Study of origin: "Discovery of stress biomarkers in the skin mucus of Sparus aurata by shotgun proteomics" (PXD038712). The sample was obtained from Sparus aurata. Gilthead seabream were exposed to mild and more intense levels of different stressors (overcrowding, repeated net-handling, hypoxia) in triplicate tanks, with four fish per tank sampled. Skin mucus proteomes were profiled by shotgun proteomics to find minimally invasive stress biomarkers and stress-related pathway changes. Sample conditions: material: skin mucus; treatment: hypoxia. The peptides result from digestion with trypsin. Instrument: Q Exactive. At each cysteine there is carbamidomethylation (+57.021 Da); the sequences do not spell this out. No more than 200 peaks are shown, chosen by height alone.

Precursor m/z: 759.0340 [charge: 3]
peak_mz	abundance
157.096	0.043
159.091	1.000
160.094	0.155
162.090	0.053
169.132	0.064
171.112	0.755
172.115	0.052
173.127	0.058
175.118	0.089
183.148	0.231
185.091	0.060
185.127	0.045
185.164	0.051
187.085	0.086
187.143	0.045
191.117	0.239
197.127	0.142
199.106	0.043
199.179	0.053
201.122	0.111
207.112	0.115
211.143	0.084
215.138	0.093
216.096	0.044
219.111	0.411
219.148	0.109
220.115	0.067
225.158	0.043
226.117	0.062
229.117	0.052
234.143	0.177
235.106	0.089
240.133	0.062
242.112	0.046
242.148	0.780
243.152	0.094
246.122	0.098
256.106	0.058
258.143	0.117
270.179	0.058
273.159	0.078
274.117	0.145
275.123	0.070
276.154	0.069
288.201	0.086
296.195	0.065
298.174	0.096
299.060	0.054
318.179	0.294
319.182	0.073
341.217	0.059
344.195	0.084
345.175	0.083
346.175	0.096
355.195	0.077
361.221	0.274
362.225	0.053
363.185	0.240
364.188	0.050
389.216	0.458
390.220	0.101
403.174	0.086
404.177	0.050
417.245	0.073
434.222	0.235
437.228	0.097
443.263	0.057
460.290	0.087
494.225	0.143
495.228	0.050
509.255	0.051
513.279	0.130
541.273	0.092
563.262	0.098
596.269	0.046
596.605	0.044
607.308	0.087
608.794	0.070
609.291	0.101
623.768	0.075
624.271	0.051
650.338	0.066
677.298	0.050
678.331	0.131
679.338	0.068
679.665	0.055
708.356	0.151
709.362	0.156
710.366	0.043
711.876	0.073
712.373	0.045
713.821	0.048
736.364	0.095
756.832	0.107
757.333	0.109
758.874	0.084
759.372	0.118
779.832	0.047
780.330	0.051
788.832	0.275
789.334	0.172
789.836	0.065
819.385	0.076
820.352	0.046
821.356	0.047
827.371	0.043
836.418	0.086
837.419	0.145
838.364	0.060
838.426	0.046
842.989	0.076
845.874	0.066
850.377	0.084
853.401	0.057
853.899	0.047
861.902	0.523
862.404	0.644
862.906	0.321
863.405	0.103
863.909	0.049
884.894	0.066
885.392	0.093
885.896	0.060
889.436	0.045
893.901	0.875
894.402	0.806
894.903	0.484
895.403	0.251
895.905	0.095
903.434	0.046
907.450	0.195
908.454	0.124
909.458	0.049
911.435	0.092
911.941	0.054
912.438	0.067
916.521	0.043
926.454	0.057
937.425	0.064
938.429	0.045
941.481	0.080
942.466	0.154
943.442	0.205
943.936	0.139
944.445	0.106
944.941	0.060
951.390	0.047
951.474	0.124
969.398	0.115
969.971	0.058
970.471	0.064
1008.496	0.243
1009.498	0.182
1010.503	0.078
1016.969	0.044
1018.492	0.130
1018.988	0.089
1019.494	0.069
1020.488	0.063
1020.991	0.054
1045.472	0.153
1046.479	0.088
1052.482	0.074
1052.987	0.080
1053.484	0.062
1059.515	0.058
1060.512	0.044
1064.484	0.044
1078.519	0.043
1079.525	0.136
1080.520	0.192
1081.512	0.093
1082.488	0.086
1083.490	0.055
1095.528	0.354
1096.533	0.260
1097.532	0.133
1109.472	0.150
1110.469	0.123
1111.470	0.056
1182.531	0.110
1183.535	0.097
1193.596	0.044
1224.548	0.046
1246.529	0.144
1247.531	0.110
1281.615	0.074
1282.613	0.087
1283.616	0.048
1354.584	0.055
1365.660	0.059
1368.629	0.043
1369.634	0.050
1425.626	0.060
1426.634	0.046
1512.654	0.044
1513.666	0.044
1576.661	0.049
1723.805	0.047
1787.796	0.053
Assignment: AVAFVPISGWHGDNM[Oxidation]LEASEK isolated at M+1
How sure: highly likely, 90%
Formula: C101H152N26O32S
Calculated mass: 2273.0787 Da
Cleavages seen: 13 of 20
Residues the ladder does not order: A1-V2, P6-I7, S8-W10, G12-D13, N14-L16
Ion assignments:
| m/z | ion |
|---|---|
| 159.09 | immonium W |
| 160.09 | immonium W M+1 |
| 171.11 | b2 |
| 172.12 | b2 M+1 |
| 242.15 | b3 |
| 243.15 | b3 M+1 |
| 258.14 | y2-H2O |
| 276.15 | y2 |
| 298.17 | int. PIS |
| 318.18 | int. VAF |
| 319.18 | int. VAF M+1 |
| 344.20 | int. FVP |
| 345.18 | y3-H2O |
| 355.20 | int. PISG |
| 361.22 | a4 |
| 362.23 | a4 M+1 |
| 363.19 | y3 |
| 364.19 | y3 M+1 |
| 389.22 | b4 |
| 390.22 | b4 M+1 |
| 417.25 | int. VAFV |
| 434.22 | y4 |
| 541.27 | int. PISGW |
| 563.26 | y5 |
| 623.77 | y11++ |
| 624.27 | y11++ M+1 |
| 678.33 | int. PISGWH |
| 679.34 | int. PISGWH M+1 |
| 756.83 | y14-CH4SO++ |
| 757.33 | y14-CH4SO++ M+1 |
| 779.83 | y14-H2O++ |
| 780.33 | y14-H2O++ M+1 |
| 788.83 | y14++ |
| 789.33 | y14++ M+1 |
| 789.84 | y14++ M+2 |
| 861.90 | y16-CH4SO++ |
| 862.40 | y16-CH4SO++ M+1 |
| 862.91 | y16-CH4SO++ M+2 |
| 863.41 | y16-CH4SO++ M+3 |
| 884.89 | y16-H2O++ |
| 885.39 | y16-NH3++ |
| 885.90 | y16-NH3++ M+1 |
| 893.90 | y16++ |
| 894.40 | y16++ M+1 |
| 894.90 | y16++ M+2 |
| 895.40 | y16++ M+3 |
| 911.44 | y17-CH4SO++ |
| 911.94 | y17-CH4SO++ M+1 |
| 912.44 | y17-CH4SO++ M+2 |
| 937.43 | y8 |
| 938.43 | y8 M+1 |
| 943.44 | y17++ |
| 943.94 | y17++ M+1 |
| 944.45 | y17++ M+2 |
| 944.94 | y17++ M+3 |
| 1016.97 | y18++ |
| 1020.49 | y19-CH4SO++ |
| 1020.99 | y19-CH4SO++ M+1 |
| 1045.47 | y10-CH4SO |
| 1046.48 | y10-CH4SO M+1 |
| 1052.48 | y19++ |
| 1052.99 | y19++ M+1 |
| 1053.48 | y19++ M+2 |
| 1064.48 | b20++ |
| 1109.47 | y10 |
| 1110.47 | y10 M+1 |
| 1111.47 | y10 M+2 |
| 1182.53 | y11-CH4SO |
| 1183.54 | y11-CH4SO M+1 |
| 1246.53 | y11 |
| 1247.53 | y11 M+1 |
| 1425.63 | y13-CH4SO |
| 1426.63 | y13-CH4SO M+1 |
| 1512.65 | y14-CH4SO |
| 1513.67 | y14-CH4SO M+1 |
| 1576.66 | y14 |